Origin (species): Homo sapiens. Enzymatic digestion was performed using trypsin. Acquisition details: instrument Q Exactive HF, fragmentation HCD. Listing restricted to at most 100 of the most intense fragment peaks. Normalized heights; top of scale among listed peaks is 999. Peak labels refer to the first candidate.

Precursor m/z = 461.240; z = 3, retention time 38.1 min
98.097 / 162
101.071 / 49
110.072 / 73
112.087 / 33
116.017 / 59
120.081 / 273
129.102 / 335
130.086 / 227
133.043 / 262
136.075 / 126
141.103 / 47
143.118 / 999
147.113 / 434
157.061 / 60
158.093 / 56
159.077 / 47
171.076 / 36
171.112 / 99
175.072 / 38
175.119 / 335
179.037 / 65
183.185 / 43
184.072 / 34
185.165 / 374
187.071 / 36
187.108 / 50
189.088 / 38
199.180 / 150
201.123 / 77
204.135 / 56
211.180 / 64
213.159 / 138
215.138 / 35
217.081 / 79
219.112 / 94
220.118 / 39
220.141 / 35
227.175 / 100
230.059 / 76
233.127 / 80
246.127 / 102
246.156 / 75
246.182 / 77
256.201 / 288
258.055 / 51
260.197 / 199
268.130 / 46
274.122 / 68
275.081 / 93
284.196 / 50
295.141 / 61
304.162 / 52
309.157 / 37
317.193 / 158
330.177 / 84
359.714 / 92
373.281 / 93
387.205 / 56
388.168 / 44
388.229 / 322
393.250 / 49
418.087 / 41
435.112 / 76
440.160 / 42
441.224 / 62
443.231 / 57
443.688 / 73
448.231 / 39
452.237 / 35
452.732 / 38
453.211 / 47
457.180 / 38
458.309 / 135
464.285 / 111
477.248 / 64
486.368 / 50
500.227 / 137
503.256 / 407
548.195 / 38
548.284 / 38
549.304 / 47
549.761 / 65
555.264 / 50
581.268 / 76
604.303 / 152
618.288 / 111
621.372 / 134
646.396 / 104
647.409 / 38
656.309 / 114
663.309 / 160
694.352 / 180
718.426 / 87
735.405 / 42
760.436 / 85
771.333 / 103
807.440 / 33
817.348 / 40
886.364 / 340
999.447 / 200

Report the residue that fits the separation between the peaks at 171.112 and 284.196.
The gap equals 113.084 and corresponds to leucine or isoleucine (L/I), which has a residue mass of 113.084.

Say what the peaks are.
175.119 y1
304.162 y2
441.224 y3
555.264 y4
656.309 y5
771.333 y6
886.364 y7
443.688 y7++
999.447 y8
500.227 y8++
549.761 y9++
171.112 b1
284.196 b2
604.303 b10++
158.093 y1-NH3
143.118 a1
256.201 a2
110.072 H immonium
112.087 R-NH3 immonium

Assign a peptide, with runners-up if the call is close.
- [Carbamidomethyl]-ILVLDDTNHER [very likely]

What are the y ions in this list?
y1, y2, y3, y4, y5, y6, y7, y8 and y9.

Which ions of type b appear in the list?
b1, b2 and b10.

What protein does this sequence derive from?
2',3'-cyclic-nucleotide 3'-phosphodiesterase (CNP, P09543), residues 118 to 128.

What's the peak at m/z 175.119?
Identity of m/z 175.119: y1 - the last residue (R), charge 1+.